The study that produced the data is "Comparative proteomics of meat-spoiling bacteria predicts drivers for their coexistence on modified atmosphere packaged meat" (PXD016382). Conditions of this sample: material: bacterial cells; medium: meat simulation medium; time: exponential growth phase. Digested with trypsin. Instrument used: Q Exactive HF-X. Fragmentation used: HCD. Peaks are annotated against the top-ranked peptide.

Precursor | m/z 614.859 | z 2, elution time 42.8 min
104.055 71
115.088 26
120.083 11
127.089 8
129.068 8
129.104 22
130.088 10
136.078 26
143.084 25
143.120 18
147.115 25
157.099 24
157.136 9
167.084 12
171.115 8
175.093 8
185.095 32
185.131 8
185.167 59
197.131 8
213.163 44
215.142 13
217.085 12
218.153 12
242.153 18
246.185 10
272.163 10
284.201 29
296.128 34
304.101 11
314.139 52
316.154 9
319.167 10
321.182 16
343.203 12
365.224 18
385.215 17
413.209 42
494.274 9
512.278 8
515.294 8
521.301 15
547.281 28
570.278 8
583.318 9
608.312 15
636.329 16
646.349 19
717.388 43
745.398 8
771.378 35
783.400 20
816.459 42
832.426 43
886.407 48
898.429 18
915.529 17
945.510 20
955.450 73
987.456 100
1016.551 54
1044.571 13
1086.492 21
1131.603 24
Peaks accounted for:
* 745.398 = y6
* 832.426 = y7 +S
* 945.510 = y8 +L
* 1016.551 = y9 +A
* 213.163 = b2 +VI
* 284.201 = b3 +A
* 185.167 = a2
Suggested sequence: VIALSQEEAIR
Confidence: high, 90%
Modified residues: none
Calculated mass: 1227.6823 Da
Share of listed intensity explained: 17%
Neutral mass: 1227.703 Da
Order not shown by the fragments: V1-I2, Q6-R11
Looks chimeric with: AGITDYNEFAK [z=2] - b2 129.068, y1 147.115, y2 218.153, b3 242.153, b4 343.203, y3 365.224, y5 608.312, y6 771.378, y7 886.407, y8 987.456